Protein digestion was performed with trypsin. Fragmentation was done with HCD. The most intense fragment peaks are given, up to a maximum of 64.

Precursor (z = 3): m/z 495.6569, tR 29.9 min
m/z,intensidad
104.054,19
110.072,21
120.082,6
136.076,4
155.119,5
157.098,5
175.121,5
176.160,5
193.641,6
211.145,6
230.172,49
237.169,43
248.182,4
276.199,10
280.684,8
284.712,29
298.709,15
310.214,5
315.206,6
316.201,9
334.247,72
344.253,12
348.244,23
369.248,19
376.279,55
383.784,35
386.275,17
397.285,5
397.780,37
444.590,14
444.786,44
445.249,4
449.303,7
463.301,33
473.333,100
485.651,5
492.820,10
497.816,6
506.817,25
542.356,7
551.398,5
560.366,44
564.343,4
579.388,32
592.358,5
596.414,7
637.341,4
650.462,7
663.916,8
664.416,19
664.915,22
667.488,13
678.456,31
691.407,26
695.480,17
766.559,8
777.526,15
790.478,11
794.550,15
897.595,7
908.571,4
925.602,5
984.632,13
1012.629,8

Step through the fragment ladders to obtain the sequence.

The neutral mass calculated from the precursor m/z 495.6569 and charge 3+ is 1483.949 Da.

y ladder from the C-terminus, baseline water + proton = 19.018:
y1 376.279: +357.261 = K(+229.16)
y2 473.333: +97.054 = P
y3 560.366: +87.033 = S
y4 691.407: +131.041 = M
y5 790.478: +99.071 = V
Difference between MH+ and the last y ion: 694.48 = a gap (residues unknown)

Here is the b series, read from the N-terminus and starting from a proton (1.007):
b1 386.275: +385.268 = R with the terminal +229.16
b3 596.414: +210.139 = a gap consistent with L/I + P
b4 695.480: +99.066 = V
b5 794.550: +99.070 = V
b6 925.602: +131.052 = M
b7 1012.629: +87.027 = S
From the final b ion to the full peptide (MH+, water subtracted): 454.32 = a gap consistent with K(+229.16) + P

Reading, N- to C-terminus: (tmt)-R<gap 210.139>VVMSPK(tmt) (unresolved stretches are given as masses).

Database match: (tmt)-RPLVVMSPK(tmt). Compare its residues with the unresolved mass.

The gap of 210.139 is PL, calculated 210.137.
Whole peptide: calculated 1483.931 Da, measured 1483.949.

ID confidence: 99%
Labelled peaks: {"imm(M)": 104.05, "b1++": 193.64, "internal PL": 211.15, "intact tag": 230.17, "y2++": 237.17, "y3++": 280.68, "b3++": 298.71, "internal PLV": 310.21, "b4++": 348.24, "y1": 376.28, "b1": 386.28, "b5++": 397.78, "b6++": 463.30, "y2": 473.33, "b7-H2O++": 497.82, "b7++": 506.82, "y3-H2O": 542.36, "y3": 560.37, "b3-NH3": 579.39, "b3": 596.41, "a4": 667.49, "b4-NH3": 678.46, "y4": 691.41, "b4": 695.48, "a5": 766.56, "b5-NH3": 777.53, "y5": 790.48, "b5": 794.55, "a6": 897.60, "b6-NH3": 908.57, "b6": 925.60, "a7": 984.63, "b7": 1012.63}